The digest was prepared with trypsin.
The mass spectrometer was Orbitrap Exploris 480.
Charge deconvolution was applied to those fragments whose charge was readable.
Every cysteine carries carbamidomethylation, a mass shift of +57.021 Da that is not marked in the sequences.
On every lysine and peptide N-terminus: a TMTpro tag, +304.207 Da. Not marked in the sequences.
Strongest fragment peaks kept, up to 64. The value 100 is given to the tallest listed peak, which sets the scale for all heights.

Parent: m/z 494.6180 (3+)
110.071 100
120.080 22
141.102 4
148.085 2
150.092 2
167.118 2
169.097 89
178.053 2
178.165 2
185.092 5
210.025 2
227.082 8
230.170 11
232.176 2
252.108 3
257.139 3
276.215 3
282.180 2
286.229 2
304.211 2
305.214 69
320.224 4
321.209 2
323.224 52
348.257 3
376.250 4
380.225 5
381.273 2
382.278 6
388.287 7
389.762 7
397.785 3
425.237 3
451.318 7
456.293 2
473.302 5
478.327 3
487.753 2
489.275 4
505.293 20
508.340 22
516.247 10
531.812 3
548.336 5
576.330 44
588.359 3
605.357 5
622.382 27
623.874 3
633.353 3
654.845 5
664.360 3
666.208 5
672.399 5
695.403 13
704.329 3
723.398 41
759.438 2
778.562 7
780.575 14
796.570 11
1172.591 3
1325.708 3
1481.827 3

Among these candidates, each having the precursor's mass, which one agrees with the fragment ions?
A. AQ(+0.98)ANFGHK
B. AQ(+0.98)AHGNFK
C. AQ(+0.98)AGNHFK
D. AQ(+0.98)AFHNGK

Candidate D. Count of matched b and y ions: 5 for A, 5 for B, 6 for C and 11 for D.

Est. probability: 99%
Fragment assignments:
110.07 H immonium
120.08 F immonium
252.11 int(HN)
305.21 cleaved tag
348.26 a1
376.25 b1
380.23 y4^2+
451.32 y1
487.75 b6^2+
489.28 y6^2+
505.29 b2
508.34 y2
548.34 a3
576.33 b3
605.36 y3-NH3
622.38 y3
695.40 a4
723.40 b4
759.44 y4
1481.83 prec